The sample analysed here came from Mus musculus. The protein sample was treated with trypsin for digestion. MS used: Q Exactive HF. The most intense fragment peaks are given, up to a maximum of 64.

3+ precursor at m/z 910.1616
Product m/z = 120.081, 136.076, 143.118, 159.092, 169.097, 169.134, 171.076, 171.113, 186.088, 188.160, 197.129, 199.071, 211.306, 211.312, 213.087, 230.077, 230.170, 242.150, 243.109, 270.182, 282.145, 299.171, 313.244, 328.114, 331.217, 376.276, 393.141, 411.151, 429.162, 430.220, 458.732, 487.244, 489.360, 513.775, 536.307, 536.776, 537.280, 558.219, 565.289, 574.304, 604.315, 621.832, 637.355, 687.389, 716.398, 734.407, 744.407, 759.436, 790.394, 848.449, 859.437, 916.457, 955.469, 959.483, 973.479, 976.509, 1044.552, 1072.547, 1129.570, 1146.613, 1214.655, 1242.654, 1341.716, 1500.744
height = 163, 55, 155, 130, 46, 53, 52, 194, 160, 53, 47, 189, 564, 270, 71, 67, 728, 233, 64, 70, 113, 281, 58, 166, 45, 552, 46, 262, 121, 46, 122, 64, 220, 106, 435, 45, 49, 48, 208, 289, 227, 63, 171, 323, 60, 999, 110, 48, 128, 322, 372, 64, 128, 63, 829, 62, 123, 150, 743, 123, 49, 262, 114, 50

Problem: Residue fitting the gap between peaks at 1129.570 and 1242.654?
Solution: They sit 113.084 apart, and that matches leucine or isoleucine (L/I) (residue mass 113.084).

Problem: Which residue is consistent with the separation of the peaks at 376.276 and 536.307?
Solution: The difference is 160.031, which corresponds to cysteine (C) with carbamidomethylation, residue mass 160.031.

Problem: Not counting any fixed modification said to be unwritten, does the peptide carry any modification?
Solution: Yes, this peptide carries a TMT 6/10/11-plex tag on the N-terminus, carbamidomethylation on C21 and a TMT 6/10/11-plex tag on K22.

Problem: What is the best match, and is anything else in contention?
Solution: (tmt)-TNELGDGGVGLVLQGLQNPTC(cam)K(tmt)
Reliability: 99%
Close rivals: none close

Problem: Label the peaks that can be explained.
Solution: internal LG-CO (143.118) | internal LG (171.113) | internal QG (186.088) | internal GDG (230.077) | tag ion (230.170) | internal LQ (242.150) | internal QN (243.109) | internal VGL (270.182) | internal LQG (299.171) | b1 (331.217) | y1 (376.276) | y2 (536.307) | b3 (574.304) | y3 (637.355) | b4 (687.389) | y4-H2O (716.398) | y4 (734.407) | b5 (744.407) | y5 (848.449) | b6 (859.437) | b7 (916.457) | b8-H2O (955.469) | y6-NH3 (959.483) | b8 (973.479) | y6 (976.509) | a9 (1044.552) | b9 (1072.547) | b10 (1129.570) | y8 (1146.613) | a11 (1214.655) | b11 (1242.654) | b12 (1341.716)

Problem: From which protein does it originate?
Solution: Ribonuclease inhibitor (Rnh1, Q91VI7), residues 60 to 81.

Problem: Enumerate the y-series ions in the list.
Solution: y1, y2, y3, y4, y5, y6 and y8.